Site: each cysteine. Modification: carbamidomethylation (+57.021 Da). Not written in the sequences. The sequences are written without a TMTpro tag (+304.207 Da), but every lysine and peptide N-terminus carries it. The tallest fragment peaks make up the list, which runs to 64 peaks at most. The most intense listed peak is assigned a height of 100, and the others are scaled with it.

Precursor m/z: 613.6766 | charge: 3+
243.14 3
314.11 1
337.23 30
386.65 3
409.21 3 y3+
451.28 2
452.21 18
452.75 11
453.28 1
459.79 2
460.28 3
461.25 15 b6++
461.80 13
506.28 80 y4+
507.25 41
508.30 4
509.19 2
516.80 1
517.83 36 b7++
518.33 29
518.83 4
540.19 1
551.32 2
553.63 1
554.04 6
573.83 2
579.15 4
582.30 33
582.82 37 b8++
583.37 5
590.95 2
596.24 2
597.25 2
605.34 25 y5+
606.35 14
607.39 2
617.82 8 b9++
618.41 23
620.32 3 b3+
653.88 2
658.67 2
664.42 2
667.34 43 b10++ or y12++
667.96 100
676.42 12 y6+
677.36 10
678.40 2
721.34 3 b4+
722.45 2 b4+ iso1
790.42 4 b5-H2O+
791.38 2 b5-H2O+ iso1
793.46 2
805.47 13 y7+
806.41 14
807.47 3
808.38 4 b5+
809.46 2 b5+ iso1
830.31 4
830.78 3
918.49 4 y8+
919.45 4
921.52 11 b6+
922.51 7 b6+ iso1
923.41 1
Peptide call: DSLTSLLEAVPSFR 99%
Modified residues: only the fixed ones | Chemical formula: C76[13C]7H136N18[15N]2O26 | Theoretical neutral mass: 1838.0110 Da | Share of listed intensity explained: 43% | Cleavages seen: 9 of 13 | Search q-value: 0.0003 | Precursor neutral mass: 1838.008 Da | Stretches of unproven order: D1-L3, S12-R14

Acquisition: The sample was obtained from Streptomyces formicae. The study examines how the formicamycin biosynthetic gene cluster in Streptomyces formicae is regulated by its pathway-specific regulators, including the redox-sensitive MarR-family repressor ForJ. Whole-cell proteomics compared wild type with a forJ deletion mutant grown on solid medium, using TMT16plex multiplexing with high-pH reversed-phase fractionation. The sample: material: whole-cell biomass; medium: SFM agar; time: 5 days growth. Protein cleavage by trypsin. Fragmentation: CID; instrument: Orbitrap Eclipse. Fragments were measured at unit resolution, so match them within 0.5 m/z.